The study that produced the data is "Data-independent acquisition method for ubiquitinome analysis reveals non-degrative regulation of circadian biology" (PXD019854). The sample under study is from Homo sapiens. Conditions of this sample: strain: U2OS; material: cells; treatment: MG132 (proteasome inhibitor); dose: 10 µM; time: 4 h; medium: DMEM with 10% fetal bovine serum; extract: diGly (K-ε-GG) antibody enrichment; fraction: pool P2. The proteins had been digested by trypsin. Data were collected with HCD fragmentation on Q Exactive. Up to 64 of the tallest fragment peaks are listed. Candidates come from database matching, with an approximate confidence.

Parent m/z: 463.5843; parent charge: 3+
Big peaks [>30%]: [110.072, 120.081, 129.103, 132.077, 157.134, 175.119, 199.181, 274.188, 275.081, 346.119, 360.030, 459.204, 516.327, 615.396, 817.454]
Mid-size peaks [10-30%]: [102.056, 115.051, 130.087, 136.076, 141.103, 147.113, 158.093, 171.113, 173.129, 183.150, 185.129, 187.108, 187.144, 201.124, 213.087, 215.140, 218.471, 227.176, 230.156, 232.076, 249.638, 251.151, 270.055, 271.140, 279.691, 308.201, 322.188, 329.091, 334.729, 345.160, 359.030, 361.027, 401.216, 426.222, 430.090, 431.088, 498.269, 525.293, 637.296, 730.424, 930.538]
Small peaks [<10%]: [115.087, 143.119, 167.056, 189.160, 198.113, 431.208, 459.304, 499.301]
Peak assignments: 157.13 is int. AI-CO; 158.09 is y1-NH3; 173.13 is int. IS-CO; 175.12 is y1; 185.13 is int. AI; 199.18 is int. II-CO; 201.12 is int. IS; 227.18 is int. II; 232.08 is int. C[Carbamidomethyl]A; 274.19 is y2; 275.08 is b2; 308.20 is y4^2; 329.09 is b3-NH3; 345.16 is int. C[Carbamidomethyl]AI; 346.12 is b3; 431.21 is a4; 459.20 is b4; 499.30 is y3-NH3; 516.33 is y3; 615.40 is y4; 730.42 is y5; 817.45 is y6; 930.54 is y7
Sequences that fit:
#1 NC[Carbamidomethyl]AIISDVK[GG]VR, probability 0.99
Molecular formula: C57H101N19O19S; Precursor mass error: +5.0 ppm; Intensity explained: 52%; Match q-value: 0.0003; Species: Homo sapiens; Measured neutral mass: 1387.731 Da